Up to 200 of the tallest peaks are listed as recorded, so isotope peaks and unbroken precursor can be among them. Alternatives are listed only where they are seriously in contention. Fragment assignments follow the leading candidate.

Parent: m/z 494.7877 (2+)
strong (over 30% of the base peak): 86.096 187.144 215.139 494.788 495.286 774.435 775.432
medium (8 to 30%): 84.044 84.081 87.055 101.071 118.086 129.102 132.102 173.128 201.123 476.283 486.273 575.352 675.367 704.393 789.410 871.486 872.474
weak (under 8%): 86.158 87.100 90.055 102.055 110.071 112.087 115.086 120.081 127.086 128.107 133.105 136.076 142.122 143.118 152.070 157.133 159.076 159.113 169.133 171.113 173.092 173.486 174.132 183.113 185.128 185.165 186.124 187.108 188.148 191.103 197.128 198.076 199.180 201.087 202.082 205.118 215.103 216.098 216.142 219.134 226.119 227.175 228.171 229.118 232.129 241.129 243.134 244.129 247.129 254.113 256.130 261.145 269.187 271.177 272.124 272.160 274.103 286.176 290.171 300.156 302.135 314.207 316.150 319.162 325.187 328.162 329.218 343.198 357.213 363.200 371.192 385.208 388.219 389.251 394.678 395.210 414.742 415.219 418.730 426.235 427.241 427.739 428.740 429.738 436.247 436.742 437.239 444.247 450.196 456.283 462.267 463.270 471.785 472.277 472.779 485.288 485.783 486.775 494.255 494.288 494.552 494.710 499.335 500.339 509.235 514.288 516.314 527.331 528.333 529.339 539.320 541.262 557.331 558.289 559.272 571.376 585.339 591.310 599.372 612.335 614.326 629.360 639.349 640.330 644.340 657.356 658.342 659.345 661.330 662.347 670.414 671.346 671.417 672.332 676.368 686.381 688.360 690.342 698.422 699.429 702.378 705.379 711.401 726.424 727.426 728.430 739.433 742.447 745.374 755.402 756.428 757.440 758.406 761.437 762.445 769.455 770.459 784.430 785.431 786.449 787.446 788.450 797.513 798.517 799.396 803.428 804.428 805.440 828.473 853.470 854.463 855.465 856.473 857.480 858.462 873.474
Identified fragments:
* 118.086 = y1
* 232.129 = y2
* 319.162 = y3
* 675.367 = y6
* 774.435 = y7
* 215.139 = b2
* 314.207 = b3
* 557.331 = b5
* 670.414 = b6
* 757.440 = b7
* 871.486 = b8
* 436.247 = b8(2+)
* 215.103 = y2-NH3
* 302.135 = y3-NH3
* 415.219 = y4-NH3
* 657.356 = y6-H2O
* 658.342 = y6-NH3
* 756.428 = y7-H2O
* 197.128 = b2-H2O
* 539.320 = b5-H2O
* 739.433 = b7-H2O
* 853.470 = b8-H2O
* 854.463 = b8-NH3
* 427.241 = b8-H2O(2+)
* 187.144 = a2
* 485.783 = precursor-H2O(2+)
* 486.273 = precursor-NH3(2+)
* 494.788 = precursor(2+)
* 173.128 = internal IS-CO
* 183.113 = internal IS-H2O
* 201.123 = internal IS
* 202.082 = internal SN
* 228.171 = internal VK
* 229.118 = internal DI
* 244.129 = internal KD
* 316.150 = internal DIS
* 343.198 = internal VKD
* 357.213 = internal KDI
* 444.247 = internal KDIS
* 456.283 = internal LVKD
* 84.081 = imm(K-NH3)
* 86.096 = imm(L/I)
* 87.055 = imm(N)
* 87.100 = imm(L/I) isotope
* 174.132 = internal IS-CO isotope
* 188.148 = a2 isotope
* 216.142 = b2 isotope
* 427.739 = b8-H2O(2+) isotope
* 486.775 = precursor-NH3(2+) isotope
* 495.286 = precursor(2+) isotope
* 659.345 = y6-NH3 isotope
* 671.417 = b6 isotope
* 676.368 = y6 isotope
* 855.465 = b8-NH3 isotope
Top candidate: TLVKDISNV
Confidence in the match: very strong, 99%
Calculated monoisotopic mass: 987.5601 Da
Explained intensity: 54%
Cleavages seen: 6 of 8
Protein: Probable E3 ubiquitin-protein ligase HERC1 (HERC1, Q15751)
Position in protein: 555-563
Organism: Homo sapiens
Probably co-isolated: TLAEVSTRL, 2+, precursor 495.28. Ions: y1 132.102, b3 286.176, y3 389.251, y4 476.283, b5 514.288, y5 575.352, y6 704.393, y7 775.432, b8 858.462

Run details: Sample origin: Homo sapiens. The sample: run type: fraction series; strain: SK-N-MC expressing HLA-A*02:01; material: cells; health: Ewing sarcoma; treatment: interferon gamma; dose: 100 IU/mL; time: 24 h; extract: HLA class I peptides (bb7.2 immunoprecipitation); fraction: 8. Which protease was used? None; the peptides were measured undigested. Peptides were fragmented with HCD and the spectra were recorded on Orbitrap Fusion.